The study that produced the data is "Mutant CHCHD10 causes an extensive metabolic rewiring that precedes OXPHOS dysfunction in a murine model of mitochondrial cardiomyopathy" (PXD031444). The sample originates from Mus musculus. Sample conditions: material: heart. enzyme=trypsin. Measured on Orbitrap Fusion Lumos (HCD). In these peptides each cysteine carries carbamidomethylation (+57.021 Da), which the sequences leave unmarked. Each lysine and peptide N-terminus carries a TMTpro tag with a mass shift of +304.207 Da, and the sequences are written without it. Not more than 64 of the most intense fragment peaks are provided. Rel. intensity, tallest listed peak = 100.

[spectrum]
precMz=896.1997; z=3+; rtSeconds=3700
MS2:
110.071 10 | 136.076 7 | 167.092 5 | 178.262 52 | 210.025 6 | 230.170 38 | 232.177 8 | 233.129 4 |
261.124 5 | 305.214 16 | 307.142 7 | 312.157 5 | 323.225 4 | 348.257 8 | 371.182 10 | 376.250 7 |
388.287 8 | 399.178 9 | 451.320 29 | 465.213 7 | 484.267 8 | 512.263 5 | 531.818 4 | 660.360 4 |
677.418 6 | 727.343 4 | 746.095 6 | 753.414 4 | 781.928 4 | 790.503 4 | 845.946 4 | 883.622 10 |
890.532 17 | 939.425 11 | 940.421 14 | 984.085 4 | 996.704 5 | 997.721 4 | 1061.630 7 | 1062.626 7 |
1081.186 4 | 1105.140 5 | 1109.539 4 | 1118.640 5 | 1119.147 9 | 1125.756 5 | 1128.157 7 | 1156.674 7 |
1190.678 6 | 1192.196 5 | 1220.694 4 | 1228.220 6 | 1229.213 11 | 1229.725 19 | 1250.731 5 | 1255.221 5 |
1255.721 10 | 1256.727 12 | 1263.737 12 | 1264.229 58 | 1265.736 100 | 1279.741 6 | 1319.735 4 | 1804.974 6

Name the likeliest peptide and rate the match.
ASTLLRDEELEEIKK
Confidence: confident, 99%

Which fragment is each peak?
305.214 (cleaved tag), 348.257 (a1), 376.250 (b1), 451.320 (y1), 660.360 (b9 2+), 677.418 (b4), 790.503 (b5), 845.946 (b12 2+), 883.622 (y2), 890.532 (prec-NH3 3+), 996.704 (y3), 1061.630 (b7), 1062.626 (b7 13C), 1118.640 (b14 2+), 1119.147 (b14 2+ 13C), 1125.756 (y4), 1190.678 (b8)